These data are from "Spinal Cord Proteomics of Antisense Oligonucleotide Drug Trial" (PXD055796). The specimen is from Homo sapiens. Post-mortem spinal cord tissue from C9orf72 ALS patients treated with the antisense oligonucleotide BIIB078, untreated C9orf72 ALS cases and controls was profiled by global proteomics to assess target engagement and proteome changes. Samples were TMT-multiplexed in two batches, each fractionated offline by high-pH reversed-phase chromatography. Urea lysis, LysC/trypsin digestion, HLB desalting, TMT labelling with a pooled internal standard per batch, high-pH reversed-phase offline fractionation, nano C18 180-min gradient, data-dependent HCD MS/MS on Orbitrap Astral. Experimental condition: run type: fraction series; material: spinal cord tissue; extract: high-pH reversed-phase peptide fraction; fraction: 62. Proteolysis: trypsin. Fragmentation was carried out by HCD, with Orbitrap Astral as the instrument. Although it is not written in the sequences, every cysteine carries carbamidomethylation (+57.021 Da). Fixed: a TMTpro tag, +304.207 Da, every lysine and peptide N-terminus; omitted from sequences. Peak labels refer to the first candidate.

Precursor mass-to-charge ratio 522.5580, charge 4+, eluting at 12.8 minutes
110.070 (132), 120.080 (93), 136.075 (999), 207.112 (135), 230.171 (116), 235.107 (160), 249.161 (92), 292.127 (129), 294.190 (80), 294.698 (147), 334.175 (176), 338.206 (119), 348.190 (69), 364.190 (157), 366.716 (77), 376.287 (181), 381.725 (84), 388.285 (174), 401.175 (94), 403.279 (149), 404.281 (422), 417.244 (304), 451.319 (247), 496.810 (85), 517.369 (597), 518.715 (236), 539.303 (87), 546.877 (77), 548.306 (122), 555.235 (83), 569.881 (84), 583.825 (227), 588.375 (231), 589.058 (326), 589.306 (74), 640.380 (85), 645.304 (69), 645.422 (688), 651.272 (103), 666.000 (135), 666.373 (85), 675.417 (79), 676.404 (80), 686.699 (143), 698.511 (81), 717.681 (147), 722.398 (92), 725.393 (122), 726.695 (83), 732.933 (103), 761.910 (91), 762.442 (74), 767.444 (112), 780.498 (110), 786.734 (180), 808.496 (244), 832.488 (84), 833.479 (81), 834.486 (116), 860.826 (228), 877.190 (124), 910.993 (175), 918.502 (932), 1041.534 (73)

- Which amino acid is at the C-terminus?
  Residue: lysine (K).

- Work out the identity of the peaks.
  110.07 -> immonium H, 136.08 -> immonium Y, 207.11 -> internal AY-CO, 235.11 -> internal AY, 292.13 -> internal QY, 294.70 -> y2^2+, 334.18 -> internal AYV, 338.21 -> y3^2+, 348.19 -> internal YLA, 376.29 -> a1, 381.73 -> y4^2+, 404.28 -> b1, 417.24 -> y5^2+, 451.32 -> y1, 517.37 -> b2, 539.30 -> y7-H2O^2+, 548.31 -> y7^2+, 583.83 -> y8^2+, 588.38 -> y2, 640.38 -> y9^2+, 645.42 -> b3, 675.42 -> y3, 762.44 -> y4, 780.50 -> a4, 808.50 -> b4, 833.48 -> y5

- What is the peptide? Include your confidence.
  - VIQYLAYVASSHK | 99%

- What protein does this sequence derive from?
  Myosin-9 (MYH9, P35579), residues 187 to 199.

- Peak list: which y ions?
  y1, y2, y3, y4, y5, y7, y8 and y9.